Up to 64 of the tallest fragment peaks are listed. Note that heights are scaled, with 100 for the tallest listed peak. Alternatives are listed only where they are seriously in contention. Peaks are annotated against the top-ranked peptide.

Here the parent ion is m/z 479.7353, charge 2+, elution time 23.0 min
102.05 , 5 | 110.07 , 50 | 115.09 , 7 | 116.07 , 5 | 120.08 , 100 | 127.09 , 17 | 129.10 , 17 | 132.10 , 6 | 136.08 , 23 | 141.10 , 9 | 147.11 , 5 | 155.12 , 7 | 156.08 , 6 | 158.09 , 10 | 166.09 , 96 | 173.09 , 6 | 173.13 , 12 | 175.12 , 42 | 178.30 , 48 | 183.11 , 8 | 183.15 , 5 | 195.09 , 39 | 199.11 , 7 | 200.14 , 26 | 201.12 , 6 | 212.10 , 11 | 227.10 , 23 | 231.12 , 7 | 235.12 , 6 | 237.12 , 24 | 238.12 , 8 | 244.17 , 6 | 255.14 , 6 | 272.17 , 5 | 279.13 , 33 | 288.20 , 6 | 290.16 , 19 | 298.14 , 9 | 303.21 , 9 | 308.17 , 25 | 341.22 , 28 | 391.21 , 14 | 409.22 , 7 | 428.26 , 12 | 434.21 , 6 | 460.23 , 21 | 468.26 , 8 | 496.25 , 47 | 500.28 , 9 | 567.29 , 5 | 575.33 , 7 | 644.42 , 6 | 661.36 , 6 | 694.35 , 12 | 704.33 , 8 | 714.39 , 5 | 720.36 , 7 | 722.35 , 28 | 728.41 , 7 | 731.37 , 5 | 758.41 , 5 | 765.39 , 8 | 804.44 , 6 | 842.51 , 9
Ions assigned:
166.09	y1 +F
237.12	y2 +A
195.09	b2 +HG
308.17	b3 +I
409.22	b4 +T
496.25	b5 +S
722.35	b7 +PE
290.16	b3-H2O
391.21	b4-H2O
704.33	b7-H2O
468.26	a5
694.35	a7
199.11	int PE-CO
227.10	int PE
298.14	int PEA
102.05	immonium E
110.07	immonium H
120.08	immonium F
Peptide candidates:
  HGITSPEAF | 0.99
Mods: none | Molecular formula: C43H63N11O14 | Calculated monoisotopic mass: 957.4556 Da | Precursor error: +0.5 ppm | Bond coverage: 6 of 8 | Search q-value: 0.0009 | Source protein: Uricase (O3P69_010338, A0AAW0TS19) | Protein's organism: Scylla paramamosain | Precursor neutral mass: 957.456 Da

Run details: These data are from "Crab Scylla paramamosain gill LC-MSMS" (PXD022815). The material is from Scylla paramamosain. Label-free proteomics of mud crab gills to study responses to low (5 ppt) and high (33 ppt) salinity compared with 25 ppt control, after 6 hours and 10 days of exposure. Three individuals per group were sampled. The proteins underwent trypsin digestion. Precursors were fragmented using HCD; instrument: Orbitrap Fusion Lumos.